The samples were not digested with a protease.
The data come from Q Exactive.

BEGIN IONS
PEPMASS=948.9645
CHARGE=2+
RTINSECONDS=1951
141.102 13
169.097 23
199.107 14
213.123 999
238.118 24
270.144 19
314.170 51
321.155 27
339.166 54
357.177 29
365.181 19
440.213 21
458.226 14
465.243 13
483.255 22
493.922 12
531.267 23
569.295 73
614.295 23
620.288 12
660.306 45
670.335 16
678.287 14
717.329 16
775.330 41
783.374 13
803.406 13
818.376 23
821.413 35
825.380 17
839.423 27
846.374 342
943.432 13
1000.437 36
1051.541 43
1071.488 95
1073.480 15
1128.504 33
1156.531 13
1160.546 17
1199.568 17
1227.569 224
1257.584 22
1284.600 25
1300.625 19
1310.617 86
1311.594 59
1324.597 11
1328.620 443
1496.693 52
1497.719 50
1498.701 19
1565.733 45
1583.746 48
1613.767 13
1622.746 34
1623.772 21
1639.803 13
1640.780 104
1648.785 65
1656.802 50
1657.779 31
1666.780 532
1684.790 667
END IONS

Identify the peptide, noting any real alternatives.
APPHQEGEPGAGVTPASTPP
Probability: 0.99

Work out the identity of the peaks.
141.10 -> a2, 169.10 -> b2, 199.11 -> int TP, 213.12 -> y2, 270.14 -> int TPA, 314.17 -> y3, 357.18 -> int TPAS, 483.26 -> int PGAGVT, 531.27 -> b5, 569.30 -> y6, 614.30 -> b13^2+, 660.31 -> b6, 670.34 -> y7, 678.29 -> int PHQEGE, 717.33 -> b7, 783.37 -> b17-18^2+, 818.38 -> a8, 846.37 -> b8, 943.43 -> b9, 1000.44 -> b10, 1051.54 -> y12, 1071.49 -> b11, 1128.50 -> b12, 1227.57 -> b13, 1300.63 -> a14, 1310.62 -> b14-18, 1311.59 -> b14-17, 1328.62 -> b14, 1496.69 -> b16, 1565.73 -> b17-18, 1583.75 -> b17, 1613.77 -> y17-18, 1656.80 -> a18, 1666.78 -> b18-18, 1684.79 -> b18

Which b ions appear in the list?
b2, b5, b6, b7, b8, b9, b10, b11, b12, b13, b14, b16, b17 and b18.

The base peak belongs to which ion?
The ion observed at m/z 213.123 is y2. It represents the last 2 residues (PP), charge 1+.

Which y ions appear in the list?
y2, y3, y6, y7 and y12.